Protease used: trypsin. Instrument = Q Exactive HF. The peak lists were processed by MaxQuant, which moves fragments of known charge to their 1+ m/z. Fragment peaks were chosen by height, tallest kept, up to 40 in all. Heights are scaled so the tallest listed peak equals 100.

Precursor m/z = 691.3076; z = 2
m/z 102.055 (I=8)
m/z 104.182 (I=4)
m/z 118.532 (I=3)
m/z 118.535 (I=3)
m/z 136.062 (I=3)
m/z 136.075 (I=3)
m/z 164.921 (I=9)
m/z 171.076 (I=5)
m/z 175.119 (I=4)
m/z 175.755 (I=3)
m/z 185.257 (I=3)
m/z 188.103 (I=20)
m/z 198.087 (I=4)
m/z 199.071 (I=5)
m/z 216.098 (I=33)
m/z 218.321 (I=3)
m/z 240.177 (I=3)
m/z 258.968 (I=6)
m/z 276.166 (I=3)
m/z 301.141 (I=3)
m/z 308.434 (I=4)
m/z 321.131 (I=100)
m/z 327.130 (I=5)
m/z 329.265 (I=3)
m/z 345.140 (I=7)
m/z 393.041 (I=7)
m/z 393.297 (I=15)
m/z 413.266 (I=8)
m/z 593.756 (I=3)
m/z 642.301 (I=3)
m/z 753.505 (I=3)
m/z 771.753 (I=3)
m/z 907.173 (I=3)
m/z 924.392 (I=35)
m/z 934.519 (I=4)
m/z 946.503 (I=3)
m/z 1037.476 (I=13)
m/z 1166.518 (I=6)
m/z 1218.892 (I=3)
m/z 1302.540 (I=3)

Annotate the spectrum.
175.119 = y1 +R, 276.166 = y2 +T, 924.392 = y7, 1037.476 = y8 +I, 1166.518 = y9 +E, 216.098 = b2 +NT, 345.140 = b3 +E, 198.087 = b2-H2O, 199.071 = b2-NH3, 327.130 = b3-H2O, 188.103 = a2, 102.055 = imm(E)

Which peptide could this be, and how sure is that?
  NTEIC[Carbamidomethyl]DELMTR | confident, 99%

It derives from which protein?
5-aminolevulinate synthase, non-specific, mitochondrial (Alas1, Q8VC19), residues 542 to 552.

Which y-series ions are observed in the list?
y1, y2, y7, y8 and y9.